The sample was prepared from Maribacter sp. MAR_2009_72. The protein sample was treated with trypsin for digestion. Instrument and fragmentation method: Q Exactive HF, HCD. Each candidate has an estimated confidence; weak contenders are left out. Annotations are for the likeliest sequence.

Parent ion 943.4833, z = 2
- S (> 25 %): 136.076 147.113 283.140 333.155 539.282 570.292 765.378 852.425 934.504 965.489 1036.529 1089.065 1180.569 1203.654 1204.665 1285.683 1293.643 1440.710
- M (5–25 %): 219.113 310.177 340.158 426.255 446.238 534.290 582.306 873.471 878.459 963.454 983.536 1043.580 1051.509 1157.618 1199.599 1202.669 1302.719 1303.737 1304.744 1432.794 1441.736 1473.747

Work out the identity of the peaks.
136.08: immonium Y, 147.11: y(1), 219.11: b(2), 283.14: internal-PNA, 310.18: y(2), 333.16: b(3), 446.24: b(4), 570.29: y(4), 852.43: y(7), 963.45: y(8)-NH3, 1051.51: y(9), 1180.57: y(10), 1293.64: y(11), 1440.71: y(12)

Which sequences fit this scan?
AFNIFIEAQPNAPYYK (probable)
Further peaks fit a co-eluting peptide: KNEISVNTSYFTNEYASLPEYQTK, 3+, precursor 942.79. Ions: 539.28: y(4), 765.38: y(6), 878.46: y(7), 965.49: y(8), 1036.53: y(9), 1199.60: y(10)